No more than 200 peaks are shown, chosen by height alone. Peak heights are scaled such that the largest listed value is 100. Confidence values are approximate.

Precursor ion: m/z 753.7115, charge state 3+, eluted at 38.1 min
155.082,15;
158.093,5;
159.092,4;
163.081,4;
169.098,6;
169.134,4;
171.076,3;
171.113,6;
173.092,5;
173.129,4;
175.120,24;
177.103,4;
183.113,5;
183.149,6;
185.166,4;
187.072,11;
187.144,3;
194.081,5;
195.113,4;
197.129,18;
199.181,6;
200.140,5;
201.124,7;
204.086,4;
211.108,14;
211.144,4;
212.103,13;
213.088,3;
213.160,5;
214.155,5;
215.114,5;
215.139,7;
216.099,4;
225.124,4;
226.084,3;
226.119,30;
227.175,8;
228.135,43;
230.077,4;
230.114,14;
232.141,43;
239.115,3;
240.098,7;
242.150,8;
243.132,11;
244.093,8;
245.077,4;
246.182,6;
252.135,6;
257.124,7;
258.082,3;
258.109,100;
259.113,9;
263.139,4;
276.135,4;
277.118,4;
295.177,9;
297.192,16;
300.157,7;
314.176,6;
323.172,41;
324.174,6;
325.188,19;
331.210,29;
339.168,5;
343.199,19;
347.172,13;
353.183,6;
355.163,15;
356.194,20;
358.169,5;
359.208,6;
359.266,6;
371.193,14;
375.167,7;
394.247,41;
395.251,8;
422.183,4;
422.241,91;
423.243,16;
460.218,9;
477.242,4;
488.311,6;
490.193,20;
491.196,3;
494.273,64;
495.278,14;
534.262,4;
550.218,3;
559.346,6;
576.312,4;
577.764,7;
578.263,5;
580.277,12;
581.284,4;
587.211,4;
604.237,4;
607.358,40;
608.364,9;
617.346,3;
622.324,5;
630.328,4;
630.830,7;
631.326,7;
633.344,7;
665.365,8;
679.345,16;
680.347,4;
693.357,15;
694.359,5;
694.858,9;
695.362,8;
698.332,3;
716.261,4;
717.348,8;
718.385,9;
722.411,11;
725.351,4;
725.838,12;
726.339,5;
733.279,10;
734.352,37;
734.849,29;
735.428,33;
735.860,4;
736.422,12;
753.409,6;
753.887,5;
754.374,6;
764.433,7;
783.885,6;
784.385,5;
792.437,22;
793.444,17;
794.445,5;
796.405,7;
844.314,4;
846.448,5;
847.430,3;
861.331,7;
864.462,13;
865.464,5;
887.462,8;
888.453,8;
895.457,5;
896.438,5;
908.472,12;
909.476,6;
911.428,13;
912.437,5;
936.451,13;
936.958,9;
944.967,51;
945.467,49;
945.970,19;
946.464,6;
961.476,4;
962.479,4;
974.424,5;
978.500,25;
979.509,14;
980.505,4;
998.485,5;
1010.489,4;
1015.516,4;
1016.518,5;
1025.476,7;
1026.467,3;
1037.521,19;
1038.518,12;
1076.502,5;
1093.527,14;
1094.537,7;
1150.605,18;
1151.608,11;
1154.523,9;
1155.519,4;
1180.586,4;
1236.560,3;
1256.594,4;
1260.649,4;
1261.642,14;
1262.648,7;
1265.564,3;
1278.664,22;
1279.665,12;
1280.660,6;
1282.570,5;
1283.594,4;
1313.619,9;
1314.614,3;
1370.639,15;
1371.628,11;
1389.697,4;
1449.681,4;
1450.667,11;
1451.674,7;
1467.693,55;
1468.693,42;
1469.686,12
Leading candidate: no reliable match
Observed mass: 2258.113 Da

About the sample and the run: Protein digestion was performed with trypsin. Acquisition was done on Q Exactive HF.